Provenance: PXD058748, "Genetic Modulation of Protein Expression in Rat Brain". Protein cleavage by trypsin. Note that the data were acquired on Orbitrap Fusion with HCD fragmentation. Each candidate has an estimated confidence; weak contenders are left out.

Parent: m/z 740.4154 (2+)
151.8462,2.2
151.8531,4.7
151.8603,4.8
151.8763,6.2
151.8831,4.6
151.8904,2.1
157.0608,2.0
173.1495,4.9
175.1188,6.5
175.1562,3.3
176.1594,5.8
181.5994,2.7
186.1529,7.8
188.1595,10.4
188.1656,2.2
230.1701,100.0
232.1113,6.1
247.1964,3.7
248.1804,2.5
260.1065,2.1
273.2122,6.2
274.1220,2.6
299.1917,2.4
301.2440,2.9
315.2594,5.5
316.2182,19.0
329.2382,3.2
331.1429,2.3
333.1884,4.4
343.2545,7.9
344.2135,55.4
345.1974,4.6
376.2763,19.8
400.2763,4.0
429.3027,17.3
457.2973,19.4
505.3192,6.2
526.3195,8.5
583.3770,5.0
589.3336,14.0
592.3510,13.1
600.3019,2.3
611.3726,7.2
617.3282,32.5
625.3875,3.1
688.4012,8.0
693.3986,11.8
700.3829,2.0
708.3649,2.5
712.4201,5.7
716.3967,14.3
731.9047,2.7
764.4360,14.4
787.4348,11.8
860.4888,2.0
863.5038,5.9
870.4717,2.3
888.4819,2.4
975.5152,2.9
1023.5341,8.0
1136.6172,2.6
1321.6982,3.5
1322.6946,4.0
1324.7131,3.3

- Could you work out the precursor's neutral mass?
  A neutral mass of 1478.816 Da follows from (m/z − 1.00728) × 2.

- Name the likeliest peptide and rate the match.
  [+229.1629]-NIC[+57.0215]VATSEK[+229.1629]
Confidence: 0.99

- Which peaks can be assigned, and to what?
  - 376.2763: y1
- 505.3192: y2
- 592.3510: y3
- 693.3986: y4
- 764.4360: y5
- 863.5038: y6
- 1023.5341: y7
- 1136.6172: y8
- 344.2135: b1
- 457.2973: b2
- 617.3282: b3
- 716.3967: b4
- 787.4348: b5
- 888.4819: b6
- 975.5152: b7
- 600.3019: b3-NH3
- 870.4717: b6-H2O
- 316.2182: a1
- 429.3027: a2
- 589.3336: a3
- 688.4012: a4
- 860.4888: a6
- 731.9047: precursor-NH3++
- 232.1113: int(C[+57.0215]V-CO)
- 260.1065: int(C[+57.0215]V)
- 274.1220: int(IC[+57.0215])
- 331.1429: int(C[+57.0215]VA)
- 230.1701: intact tag